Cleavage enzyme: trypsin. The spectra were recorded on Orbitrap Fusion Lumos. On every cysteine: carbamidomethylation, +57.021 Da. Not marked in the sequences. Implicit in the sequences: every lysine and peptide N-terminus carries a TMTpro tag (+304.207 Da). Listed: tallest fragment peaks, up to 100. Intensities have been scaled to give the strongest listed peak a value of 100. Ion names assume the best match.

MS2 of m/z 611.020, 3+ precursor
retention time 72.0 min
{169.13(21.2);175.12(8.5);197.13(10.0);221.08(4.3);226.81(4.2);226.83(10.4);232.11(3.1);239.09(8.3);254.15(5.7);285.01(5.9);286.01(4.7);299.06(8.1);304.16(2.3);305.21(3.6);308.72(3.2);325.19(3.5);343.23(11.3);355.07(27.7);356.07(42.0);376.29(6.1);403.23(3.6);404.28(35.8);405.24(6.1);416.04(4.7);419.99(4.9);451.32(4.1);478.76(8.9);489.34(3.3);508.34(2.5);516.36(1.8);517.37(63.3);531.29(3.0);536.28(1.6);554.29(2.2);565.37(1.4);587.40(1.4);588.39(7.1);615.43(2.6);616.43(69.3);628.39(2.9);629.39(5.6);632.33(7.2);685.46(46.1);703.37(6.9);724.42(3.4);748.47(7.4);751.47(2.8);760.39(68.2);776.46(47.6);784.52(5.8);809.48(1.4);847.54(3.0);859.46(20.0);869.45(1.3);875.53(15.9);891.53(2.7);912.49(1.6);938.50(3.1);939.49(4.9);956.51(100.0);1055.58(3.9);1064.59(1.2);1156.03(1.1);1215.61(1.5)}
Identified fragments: [(169.13, "int. VP-CO"), (175.12, "y(1)"), (197.13, "int. VP"), (254.15, "int. PVG"), (304.16, "y(2)"), (305.21, "intact tag"), (325.19, "int. PVGA"), (376.29, "a(1)"), (403.23, "y(3)"), (404.28, "b(1)"), (478.76, "y(9) 2+"), (517.37, "b(2)"), (531.29, "y(4)"), (554.29, "int. PVGATQ"), (616.43, "b(3)"), (632.33, "y(5)"), (703.37, "y(6)"), (748.47, "a(4)"), (760.39, "y(7)"), (776.46, "b(4)"), (847.54, "a(5)"), (859.46, "y(8)"), (875.53, "b(5)"), (938.50, "y(9)-H2O"), (939.49, "y(9)-NH3"), (956.51, "y(9)"), (1055.58, "y(10)"), (1215.61, "y(11)")]
Best candidate: VLVCVPVGATQVER, almost certain, 99%
Intensity explained: 68%
Cleavages seen: 13 of 13
Order taken from the database: none